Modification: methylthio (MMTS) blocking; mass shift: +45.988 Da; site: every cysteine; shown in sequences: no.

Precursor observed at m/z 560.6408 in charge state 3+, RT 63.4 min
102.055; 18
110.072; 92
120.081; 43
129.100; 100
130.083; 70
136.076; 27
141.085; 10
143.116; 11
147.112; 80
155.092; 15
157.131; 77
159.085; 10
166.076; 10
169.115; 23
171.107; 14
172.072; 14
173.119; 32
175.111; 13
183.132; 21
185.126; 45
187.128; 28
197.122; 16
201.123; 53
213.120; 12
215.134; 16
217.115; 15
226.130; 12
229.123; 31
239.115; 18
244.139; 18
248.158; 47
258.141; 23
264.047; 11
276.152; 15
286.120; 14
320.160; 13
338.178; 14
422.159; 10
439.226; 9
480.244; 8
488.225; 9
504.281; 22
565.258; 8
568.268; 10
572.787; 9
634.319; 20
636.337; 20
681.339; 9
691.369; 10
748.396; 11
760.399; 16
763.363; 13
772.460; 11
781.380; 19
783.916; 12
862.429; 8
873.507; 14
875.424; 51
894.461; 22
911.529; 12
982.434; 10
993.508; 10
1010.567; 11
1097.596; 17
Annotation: y1 +K at 147.112; y2 +E at 276.152; y7 at 772.460; y8 +T at 873.507; y9 +H at 1010.567; y10 +S at 1097.596; y13^2 +GNI at 691.369; y14^2 +N at 748.396; y15^2 +A at 783.916; b2 +LA at 185.126; y2-18 at 258.141; b4-18 at 338.178; a2 at 157.131; immonium E at 102.055; immonium H at 110.072
Top candidate: LANGNISHTGLVNIEK, probability 99%
Modifications: none
Theoretical neutral mass: 1678.9002 Da
Precursor error: +0.2 ppm
Explained intensity: 31%
Bond coverage: 9 of 15
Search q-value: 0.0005
Precursor neutral mass: 1678.901 Da

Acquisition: Sampled organism(s): Campylobacter jejuni subsp. jejuni 81116. Recorded for this sample: strain: 81116; genome: CP000814; material: cells; extract: periplasmic proteins (osmotic shock, TCA precipitation); medium: BHI with 5% fetal bovine serum; time: 16-18 h; setting: microaerobic, 37 °C. Peptides were generated by digestion with trypsin. Instrument = Q Exactive.